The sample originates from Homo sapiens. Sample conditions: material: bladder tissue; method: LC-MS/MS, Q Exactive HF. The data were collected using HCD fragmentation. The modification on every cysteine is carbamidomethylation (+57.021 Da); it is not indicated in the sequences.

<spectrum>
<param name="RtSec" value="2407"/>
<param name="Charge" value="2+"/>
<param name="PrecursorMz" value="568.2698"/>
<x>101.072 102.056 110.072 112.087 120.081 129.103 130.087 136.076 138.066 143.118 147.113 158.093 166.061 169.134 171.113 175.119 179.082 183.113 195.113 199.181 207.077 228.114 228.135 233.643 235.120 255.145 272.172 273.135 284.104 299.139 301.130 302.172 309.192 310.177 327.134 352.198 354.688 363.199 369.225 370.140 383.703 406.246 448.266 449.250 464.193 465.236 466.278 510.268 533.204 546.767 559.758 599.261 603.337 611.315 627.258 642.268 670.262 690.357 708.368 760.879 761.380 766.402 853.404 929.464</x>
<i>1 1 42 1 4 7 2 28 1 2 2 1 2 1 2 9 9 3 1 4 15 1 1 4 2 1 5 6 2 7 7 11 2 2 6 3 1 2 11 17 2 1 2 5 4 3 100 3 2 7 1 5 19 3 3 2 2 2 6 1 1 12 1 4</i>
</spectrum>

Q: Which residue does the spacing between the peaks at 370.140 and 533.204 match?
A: The match is tyrosine (Y): gap 163.064, residue mass 163.063.

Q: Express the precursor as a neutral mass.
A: Using (m/z − 1.00728) × 2, the mass is 1134.525 Da.

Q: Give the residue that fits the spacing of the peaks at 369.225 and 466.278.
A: The spacing of 97.053 matches proline (P), whose residue mass is 97.053.

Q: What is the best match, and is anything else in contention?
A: [Carbamyl]-YYYHPPPR (confidence 99%)

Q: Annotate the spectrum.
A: [(466.28, "y4"), (110.07, "Imm-H"), (136.08, "Imm-Y"), (603.34, "y5"), (370.14, "b2"), (207.08, "b1"), (766.40, "y6"), (369.23, "y3"), (302.17, "y5²⁺"), (179.08, "a1"), (175.12, "y1"), (299.14, "internal YY-CO"), (301.13, "internal YH"), (273.14, "internal YH-CO"), (327.13, "internal YY"), (449.25, "y4-NH3"), (272.17, "y2"), (233.64, "y4²⁺"), (464.19, "internal YYH"), (929.46, "y7"), (352.20, "y3-NH3"), (465.24, "y7²⁺"), (670.26, "b4"), (235.12, "internal HP"), (383.70, "y6²⁺"), (642.27, "a4"), (533.20, "b3"), (448.27, "y4-H2O"), (112.09, "Imm-R-NH3"), (255.15, "y2-NH3"), (158.09, "y1-NH3"), (195.11, "internal PP"), (559.76, "p-NH3²⁺")]
Likely co-fragmented peptide: IIQAHGGTVDPTFTSR (3+), giving y3 363.20, y4 510.27, y5 611.32, y6 708.37